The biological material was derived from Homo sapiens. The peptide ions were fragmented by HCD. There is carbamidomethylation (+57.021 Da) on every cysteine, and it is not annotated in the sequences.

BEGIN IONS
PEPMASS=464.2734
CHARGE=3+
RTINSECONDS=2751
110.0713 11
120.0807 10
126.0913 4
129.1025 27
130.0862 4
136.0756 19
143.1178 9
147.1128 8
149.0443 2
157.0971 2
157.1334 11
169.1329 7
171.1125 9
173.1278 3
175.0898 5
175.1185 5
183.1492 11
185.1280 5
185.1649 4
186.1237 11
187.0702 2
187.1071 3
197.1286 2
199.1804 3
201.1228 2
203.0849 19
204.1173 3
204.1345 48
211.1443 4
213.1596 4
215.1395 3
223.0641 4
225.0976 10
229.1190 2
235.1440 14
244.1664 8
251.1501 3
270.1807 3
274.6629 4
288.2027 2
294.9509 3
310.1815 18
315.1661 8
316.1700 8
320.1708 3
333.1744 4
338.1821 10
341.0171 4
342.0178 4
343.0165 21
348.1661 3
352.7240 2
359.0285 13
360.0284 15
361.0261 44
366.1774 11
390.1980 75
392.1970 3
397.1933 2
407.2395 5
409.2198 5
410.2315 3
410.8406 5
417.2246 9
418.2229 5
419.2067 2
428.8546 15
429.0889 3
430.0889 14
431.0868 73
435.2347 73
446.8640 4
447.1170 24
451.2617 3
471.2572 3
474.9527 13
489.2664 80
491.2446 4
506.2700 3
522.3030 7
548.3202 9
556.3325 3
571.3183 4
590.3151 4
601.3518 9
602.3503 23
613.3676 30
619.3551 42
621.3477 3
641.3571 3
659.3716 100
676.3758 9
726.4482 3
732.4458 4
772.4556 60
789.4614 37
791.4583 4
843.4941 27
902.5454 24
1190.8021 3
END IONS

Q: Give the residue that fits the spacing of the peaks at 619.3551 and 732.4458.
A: The interval measures 113.0907 and matches leucine or isoleucine (L/I), residue mass 113.0841.

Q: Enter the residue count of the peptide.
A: Its length is 14 residues.

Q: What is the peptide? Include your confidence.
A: PLSHLALGLVGEGK (confident)

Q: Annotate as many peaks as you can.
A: 110.0713 is Imm-H, 129.1025 is y1-H2O, 130.0862 is y1-NH3, 143.1178 is int. LG-CO, 147.1128 is y1, 157.0971 is int. VG, 157.1334 is int. LA-CO, 171.1125 is int. LG, 173.1278 is int. LS-CO, 183.1492 is a2, 185.1280 is int. LA, 185.1649 is int. LV-CO, 186.1237 is y2-H2O, 187.0702 is int. GE, 187.1071 is y2-NH3, 201.1228 is int. LS, 204.1345 is y2, 211.1443 is b2, 213.1596 is int. LV, 225.0976 is int. SH, 251.1501 is int. HL, 270.1807 is a3, 274.6629 is b5²⁺, 310.1815 is b6²⁺, 315.1661 is y3-H2O, 320.1708 is int. LSH-H2O, 333.1744 is y3, 338.1821 is int. LSH, 390.1980 is y4, 407.2395 is a4, 409.2198 is int. SHLA, 417.2246 is b4-H2O, 435.2347 is b4, 471.2572 is y5-H2O, 489.2664 is y5, 548.3202 is b5, 602.3503 is y6, 619.3551 is b6, 641.3571 is y7-H2O, 659.3716 is y7, 732.4458 is b7, 772.4556 is y8, 789.4614 is b8, 843.4941 is y9, 902.5454 is b9

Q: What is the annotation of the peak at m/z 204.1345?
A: Ion y2 is the peak at m/z 204.1345: the last 2 residues (GK), charge 1+.

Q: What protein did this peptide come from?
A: Histidine ammonia-lyase (HAL, P42357), residues 259 to 272.

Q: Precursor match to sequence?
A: The theoretical m/z is 464.2733, which gives an error of +0.3 ppm.